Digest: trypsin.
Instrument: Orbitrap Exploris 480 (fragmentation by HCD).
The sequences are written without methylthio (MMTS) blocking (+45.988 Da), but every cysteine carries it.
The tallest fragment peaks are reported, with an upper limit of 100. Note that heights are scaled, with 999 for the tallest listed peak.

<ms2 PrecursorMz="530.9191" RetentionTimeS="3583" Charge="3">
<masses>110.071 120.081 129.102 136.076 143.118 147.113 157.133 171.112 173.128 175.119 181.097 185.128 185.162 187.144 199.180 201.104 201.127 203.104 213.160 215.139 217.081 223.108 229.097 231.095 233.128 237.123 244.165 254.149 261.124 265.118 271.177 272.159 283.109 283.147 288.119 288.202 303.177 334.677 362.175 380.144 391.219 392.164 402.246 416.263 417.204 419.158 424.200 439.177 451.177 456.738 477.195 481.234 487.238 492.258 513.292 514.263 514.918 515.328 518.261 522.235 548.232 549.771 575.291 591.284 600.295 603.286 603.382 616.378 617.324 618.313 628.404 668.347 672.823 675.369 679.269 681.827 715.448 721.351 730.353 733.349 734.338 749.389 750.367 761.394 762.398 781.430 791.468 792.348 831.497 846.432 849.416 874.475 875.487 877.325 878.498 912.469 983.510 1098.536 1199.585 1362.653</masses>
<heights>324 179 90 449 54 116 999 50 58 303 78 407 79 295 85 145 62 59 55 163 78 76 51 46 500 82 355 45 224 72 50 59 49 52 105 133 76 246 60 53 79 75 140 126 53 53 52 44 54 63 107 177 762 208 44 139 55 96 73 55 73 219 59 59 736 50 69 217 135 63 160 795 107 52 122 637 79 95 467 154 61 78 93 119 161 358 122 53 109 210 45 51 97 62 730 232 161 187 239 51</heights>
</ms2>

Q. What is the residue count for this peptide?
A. Residues: 13.

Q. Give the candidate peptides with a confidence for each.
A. MPYTDAMIHEVQR
Conf.: 99%

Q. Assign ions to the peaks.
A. 175.119 y1, 303.177 y2, 402.246 y3, 668.347 y5, 334.677 y5++, 781.430 y6, 391.219 y6++, 912.469 y7, 456.738 y7++, 983.510 y8, 492.258 y8++, 1098.536 y9, 549.771 y9++, 1199.585 y10, 600.295 y10++, 1362.653 y11, 681.827 y11++, 730.353 y12++, 487.238 y12+++, 229.097 b2, 392.164 b3, 679.269 b6, 514.263 y4-NH3, 591.284 y10-H2O++, 672.823 y11-H2O++, 721.351 y12-H2O++, 201.104 a2, 217.081 internal TD, 233.128 internal PY-CO, 237.123 internal YT-CO, 261.124 internal PY, 265.118 internal YT, 288.119 internal TDA, 380.144 internal YTD, 419.158 internal TDAM, 477.195 internal PYTD, 548.232 internal PYTDA, 110.071 imm. H, 136.076 imm. Y
Probable second peptide in the scan: AISYLATVPK/2 at m/z 531.81, with 147.113 y1, 185.128 b2, 244.165 y2, 272.159 b3, 628.404 y6, 791.468 y7, 878.498 y8